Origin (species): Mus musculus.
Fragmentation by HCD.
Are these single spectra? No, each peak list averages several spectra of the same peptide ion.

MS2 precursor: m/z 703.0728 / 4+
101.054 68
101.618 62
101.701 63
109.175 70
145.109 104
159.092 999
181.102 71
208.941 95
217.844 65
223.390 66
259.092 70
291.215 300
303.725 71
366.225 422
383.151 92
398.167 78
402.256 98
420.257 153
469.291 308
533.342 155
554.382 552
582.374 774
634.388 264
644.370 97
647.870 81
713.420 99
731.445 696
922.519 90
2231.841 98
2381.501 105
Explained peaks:
m/z 291.215: y1 +K(+144.10)
m/z 420.257: y2 +E
m/z 533.342: y3 +L
m/z 634.388: y4 +T
m/z 731.445: y5 +P
m/z 366.225: y5++
m/z 469.291: b4
m/z 582.374: b5 +L
m/z 922.519: b8 +PQD
m/z 554.382: a5
m/z 259.092: internal EE
m/z 398.167: internal PQDG
m/z 159.092: immonium W
m/z 145.109: intact tag
Top candidate: (+144.10)-LGPGLPQDGS(+79.97)DEEDEEWPTLEK(+144.10) [very likely]
Mods: an iTRAQ 4-plex tag on the N-terminus, phosphorylation on S10 and an iTRAQ 4-plex tag on K22
Elemental formula: C113[13C]6H182N27[15N]2O47P
Backbone bonds with an ion: 8 of 21
Species: Mus musculus